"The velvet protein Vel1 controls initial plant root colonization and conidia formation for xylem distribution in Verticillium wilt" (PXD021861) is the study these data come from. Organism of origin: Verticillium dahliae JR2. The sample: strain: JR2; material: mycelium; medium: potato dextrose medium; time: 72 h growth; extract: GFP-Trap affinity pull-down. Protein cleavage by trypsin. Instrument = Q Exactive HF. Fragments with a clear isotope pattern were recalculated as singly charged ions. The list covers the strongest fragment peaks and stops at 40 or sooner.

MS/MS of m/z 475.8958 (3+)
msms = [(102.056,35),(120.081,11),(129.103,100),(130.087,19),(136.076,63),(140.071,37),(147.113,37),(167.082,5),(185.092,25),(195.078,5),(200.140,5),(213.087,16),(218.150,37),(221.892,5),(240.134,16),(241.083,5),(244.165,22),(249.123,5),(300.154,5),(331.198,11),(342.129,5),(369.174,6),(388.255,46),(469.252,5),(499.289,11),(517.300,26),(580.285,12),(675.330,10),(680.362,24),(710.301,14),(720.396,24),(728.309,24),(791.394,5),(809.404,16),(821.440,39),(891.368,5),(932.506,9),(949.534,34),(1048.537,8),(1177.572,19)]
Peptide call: ETEEKEYEGLAK
Confidence in the match: 99%
Not ruled out: none found
Molecular formula: C61H96N14O25
Theoretical neutral mass: 1424.6671 Da
Precursor mass error: -1.1 ppm
Explained intensity: 63%
Bonds covered: 7 of 11
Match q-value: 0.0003
Peaks accounted for: 147.113 (y1), 218.150 (y2), 388.255 (y4), 517.300 (y5), 680.362 (y6), 809.404 (y7), 469.252 (y8++), 129.103 (y1-H2O), 130.087 (y1-NH3), 200.140 (y2-H2O), 499.289 (y5-H2O), 791.394 (y7-H2O), 1048.537 (y9-H2O), 1177.572 (y10-H2O), 213.087 (b2-H2O), 342.129 (b3-H2O), 728.309 (b6-H2O), 891.368 (b7-H2O), 102.056 (a1), 300.154 (internal-EGL), 136.076 (immonium Y)